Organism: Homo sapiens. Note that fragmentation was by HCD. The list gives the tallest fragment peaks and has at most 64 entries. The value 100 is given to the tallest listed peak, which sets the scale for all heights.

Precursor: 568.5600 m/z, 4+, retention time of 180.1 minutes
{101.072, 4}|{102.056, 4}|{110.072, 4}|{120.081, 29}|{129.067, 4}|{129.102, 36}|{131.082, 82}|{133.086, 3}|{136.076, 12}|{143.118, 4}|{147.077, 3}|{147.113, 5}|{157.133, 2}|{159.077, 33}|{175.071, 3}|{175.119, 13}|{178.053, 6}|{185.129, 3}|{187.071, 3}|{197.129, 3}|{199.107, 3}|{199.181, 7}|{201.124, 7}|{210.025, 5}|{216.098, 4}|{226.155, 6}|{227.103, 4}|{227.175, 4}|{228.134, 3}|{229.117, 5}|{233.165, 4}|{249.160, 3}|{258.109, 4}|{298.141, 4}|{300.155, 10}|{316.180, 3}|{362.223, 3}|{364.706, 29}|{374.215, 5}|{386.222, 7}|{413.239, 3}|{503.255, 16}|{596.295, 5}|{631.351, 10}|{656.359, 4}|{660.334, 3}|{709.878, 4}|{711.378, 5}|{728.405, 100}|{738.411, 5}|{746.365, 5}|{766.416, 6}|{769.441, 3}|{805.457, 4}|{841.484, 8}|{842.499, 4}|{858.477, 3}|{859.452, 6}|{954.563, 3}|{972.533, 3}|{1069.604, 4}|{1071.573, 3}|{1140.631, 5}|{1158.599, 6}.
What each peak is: 101.07 [immonium Q], 102.06 [immonium E], 131.08 [a2], 147.08 [int SS-CO], 157.13 [int LA-CO], 159.08 [b2], 175.07 [int SS], 175.12 [y1], 185.13 [int LA], 187.07 [int AD], 199.18 [int IL-CO], 201.12 [int N(deam)L-CO], 226.16 [int PK], 227.18 [int IL], 229.12 [int N(deam)L], 258.11 [int EQ], 300.16 [int LAD], 316.18 [y5²⁺], 364.71 [y6²⁺], 374.22 [y3], 413.24 [int DILA], 503.26 [y4], 631.35 [y5], 711.38 [y6-NH3], 728.41 [y6], 805.46 [y14²⁺], 841.48 [y7], 954.56 [y8], 1069.60 [y9], 1140.63 [y10]
Candidates:
1) SASSTN(deam)LKDILADLIPKEQAR, probability 0.95
Chemical formula: C97H167N27O35 | Theoretical neutral mass: 2270.2118 Da | Mass error: -0.4 ppm | Intensity explained: 66% | Source protein: Citrate synthase, mitochondrial (CS, O75390) | Organism: Homo sapiens | Neutral mass: 2270.211 Da | Residues the ladder does not order: S1-A2, S3-L7, K8-L11, Q19-A20